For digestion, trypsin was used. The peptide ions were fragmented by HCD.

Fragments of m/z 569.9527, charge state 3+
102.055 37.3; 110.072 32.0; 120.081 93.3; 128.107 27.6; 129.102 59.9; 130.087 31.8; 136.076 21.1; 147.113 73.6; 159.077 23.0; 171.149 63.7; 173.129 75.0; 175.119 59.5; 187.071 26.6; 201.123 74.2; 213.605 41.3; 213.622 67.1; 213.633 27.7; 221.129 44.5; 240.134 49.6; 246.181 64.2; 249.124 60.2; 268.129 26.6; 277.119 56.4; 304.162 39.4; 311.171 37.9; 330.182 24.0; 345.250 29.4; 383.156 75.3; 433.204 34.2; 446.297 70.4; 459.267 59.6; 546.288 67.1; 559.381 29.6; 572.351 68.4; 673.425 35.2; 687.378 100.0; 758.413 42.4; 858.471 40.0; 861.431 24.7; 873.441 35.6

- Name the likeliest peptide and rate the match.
  VTFEADENENITVVK (prob. 0.99)

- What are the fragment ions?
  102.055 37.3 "imm. E"; 110.072 32.0 "none"; 120.081 93.3 "imm. F"; 128.107 27.6 "none"; 129.102 59.9 "y1-H2O"; 130.087 31.8 "y1-NH3"; 136.076 21.1 "none"; 147.113 73.6 "y1"; 159.077 23.0 "none"; 171.149 63.7 "none"; 173.129 75.0 "y3 2+"; 175.119 59.5 "none"; 187.071 26.6 "none"; 201.123 74.2 "b2"; 213.605 41.3 "none"; 213.622 67.1 "none"; 213.633 27.7 "none"; 221.129 44.5 "none"; 240.134 49.6 "none"; 246.181 64.2 "y2"; 249.124 60.2 "none"; 268.129 26.6 "none"; 277.119 56.4 "none"; 304.162 39.4 "none"; 311.171 37.9 "none"; 330.182 24.0 "b3-H2O"; 345.250 29.4 "y3"; 383.156 75.3 "none"; 433.204 34.2 "none"; 446.297 70.4 "y4"; 459.267 59.6 "none"; 546.288 67.1 "none"; 559.381 29.6 "y5"; 572.351 68.4 "none"; 673.425 35.2 "y6"; 687.378 100.0 "none"; 758.413 42.4 "none"; 858.471 40.0 "none"; 861.431 24.7 "none"; 873.441 35.6 "none"

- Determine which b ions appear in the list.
  b2.

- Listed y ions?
  y1, y2, y3, y4, y5 and y6.